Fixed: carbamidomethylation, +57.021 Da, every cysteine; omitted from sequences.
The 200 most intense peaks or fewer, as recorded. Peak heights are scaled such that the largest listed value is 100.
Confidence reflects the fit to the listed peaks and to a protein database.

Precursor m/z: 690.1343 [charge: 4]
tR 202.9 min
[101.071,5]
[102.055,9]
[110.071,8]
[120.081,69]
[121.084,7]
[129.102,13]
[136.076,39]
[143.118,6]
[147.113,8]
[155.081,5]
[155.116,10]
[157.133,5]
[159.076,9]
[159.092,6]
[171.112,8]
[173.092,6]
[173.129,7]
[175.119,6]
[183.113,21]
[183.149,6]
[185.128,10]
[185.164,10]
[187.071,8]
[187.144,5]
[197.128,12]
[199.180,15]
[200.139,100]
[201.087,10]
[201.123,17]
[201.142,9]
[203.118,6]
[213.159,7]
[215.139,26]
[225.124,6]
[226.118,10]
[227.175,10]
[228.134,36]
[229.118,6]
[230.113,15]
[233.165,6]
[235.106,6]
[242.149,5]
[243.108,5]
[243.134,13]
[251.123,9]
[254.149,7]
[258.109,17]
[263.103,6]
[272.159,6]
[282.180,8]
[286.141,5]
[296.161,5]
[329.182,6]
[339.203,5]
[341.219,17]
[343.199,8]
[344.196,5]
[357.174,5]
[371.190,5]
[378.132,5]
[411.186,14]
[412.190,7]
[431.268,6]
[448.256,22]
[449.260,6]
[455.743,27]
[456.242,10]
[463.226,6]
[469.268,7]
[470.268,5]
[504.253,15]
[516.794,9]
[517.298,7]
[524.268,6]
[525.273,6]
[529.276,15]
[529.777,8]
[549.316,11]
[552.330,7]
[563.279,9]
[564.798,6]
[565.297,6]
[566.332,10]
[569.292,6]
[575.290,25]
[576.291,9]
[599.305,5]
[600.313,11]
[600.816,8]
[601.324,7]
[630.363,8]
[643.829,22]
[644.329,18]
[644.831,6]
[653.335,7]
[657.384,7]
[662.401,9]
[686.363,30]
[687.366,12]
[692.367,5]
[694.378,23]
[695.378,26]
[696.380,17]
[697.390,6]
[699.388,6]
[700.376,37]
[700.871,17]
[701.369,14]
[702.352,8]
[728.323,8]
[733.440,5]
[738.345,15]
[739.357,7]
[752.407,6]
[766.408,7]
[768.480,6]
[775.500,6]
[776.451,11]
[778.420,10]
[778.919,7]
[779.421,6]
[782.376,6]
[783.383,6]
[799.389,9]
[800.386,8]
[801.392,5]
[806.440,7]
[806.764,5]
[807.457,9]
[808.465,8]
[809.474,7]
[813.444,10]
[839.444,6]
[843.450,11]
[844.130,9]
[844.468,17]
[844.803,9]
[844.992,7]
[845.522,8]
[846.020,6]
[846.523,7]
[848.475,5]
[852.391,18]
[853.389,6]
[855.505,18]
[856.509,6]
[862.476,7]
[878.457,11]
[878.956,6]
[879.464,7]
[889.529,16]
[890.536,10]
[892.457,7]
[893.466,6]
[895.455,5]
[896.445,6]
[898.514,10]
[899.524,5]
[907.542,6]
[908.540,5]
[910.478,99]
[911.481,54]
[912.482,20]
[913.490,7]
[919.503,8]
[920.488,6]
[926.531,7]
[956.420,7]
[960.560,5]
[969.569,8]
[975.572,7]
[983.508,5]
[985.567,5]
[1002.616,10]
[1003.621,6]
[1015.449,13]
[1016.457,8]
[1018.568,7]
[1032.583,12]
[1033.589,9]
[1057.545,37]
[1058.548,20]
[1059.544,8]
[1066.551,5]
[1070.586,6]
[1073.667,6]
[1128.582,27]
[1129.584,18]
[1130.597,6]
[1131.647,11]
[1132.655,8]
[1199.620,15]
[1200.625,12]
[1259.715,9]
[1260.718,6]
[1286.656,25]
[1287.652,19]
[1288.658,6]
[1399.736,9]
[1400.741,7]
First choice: NLLGIHQLLAEGVLSAAFPLHDGPFK
Assignment confidence: 99%
PTMs: none
Precursor error: +2.4 ppm
Explained intensity: 56%
Protein's organism: Homo sapiens
Observed mass: 2756.508 Da
Annotated peaks: 101.071 (imm Q); 102.055 (imm E); 110.071 (imm H); 120.081 (imm F); 121.084 (imm F isotope); 129.102 (y1-H2O); 143.118 (LG-CO internal); 147.113 (y1); 155.081 (GP internal); 157.133 (LA-CO internal); 159.076 (SA internal); 171.112 (LG internal); 173.092 (AE-CO internal); 173.129 (LS-CO internal); 183.113 (LS-H2O internal); 185.128 (LA internal); 185.164 (VL-CO internal); 187.071 (EG internal); 199.180 (LL-CO internal); 200.139 (a2); 201.087 (AE internal); 201.123 (LS internal); 201.142 (a2 isotope); 213.159 (VL internal); 227.175 (LL internal); 228.134 (b2); 230.113 (SAA internal); 242.149 (QL internal); 254.149 (LSA-H2O internal); 258.109 (AEG internal); 272.159 (LSA internal); 286.141 (EGV internal); 341.219 (b3); 343.199 (LSAA internal); 357.174 (AEGV internal); 371.190 (LAEG internal); 448.256 (y4); 449.260 (y4 isotope); 455.743 (y8++); 456.242 (y8++ isotope); 529.276 (y9++); 529.777 (y9++ isotope); 563.279 (y5); 564.798 (y10++); 565.297 (y10++ isotope); 600.313 (y11++); 600.816 (y11++ isotope); 630.363 (b12++); 643.829 (y12++); 644.329 (y12++ isotope); 644.831 (y12++ 2nd isotope); 700.376 (y13++); 776.451 (b7); 778.420 (y15++); 778.919 (y15++ isotope); 779.421 (y15++ 2nd isotope); 806.440 (y23+++); 844.130 (y24+++); 844.468 (y24+++ isotope); 844.803 (y24+++ 2nd isotope); 878.457 (y17++); 878.956 (y17++ isotope); 879.464 (y17++ 2nd isotope); 889.529 (b8); 890.536 (b8 isotope); 892.457 (y8-H2O); 893.466 (y8-H2O isotope); 910.478 (y8); 911.481 (y8 isotope); 912.482 (y8 2nd isotope); 913.490 (y8 3rd isotope); 1002.616 (b9); 1003.621 (b9 isotope); 1057.545 (y9); 1058.548 (y9 isotope); 1059.544 (y9 2nd isotope); 1128.582 (y10); 1129.584 (y10 isotope); 1199.620 (y11); 1200.625 (y11 isotope); 1259.715 (b12); 1260.718 (b12 isotope); 1286.656 (y12); 1287.652 (y12 isotope); 1288.658 (y12 2nd isotope); 1399.736 (y13); 1400.741 (y13 isotope)

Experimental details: The sample derives from Homo sapiens. Sample details: material: prostate tissue, FFPE radical prostatectomy; extract: whole cell protein extract, FASP digest; method: super-SILAC spike-in, SAX fractionation, Q Exactive. Proteolysis was carried out with trypsin. Peptide fragmentation: HCD.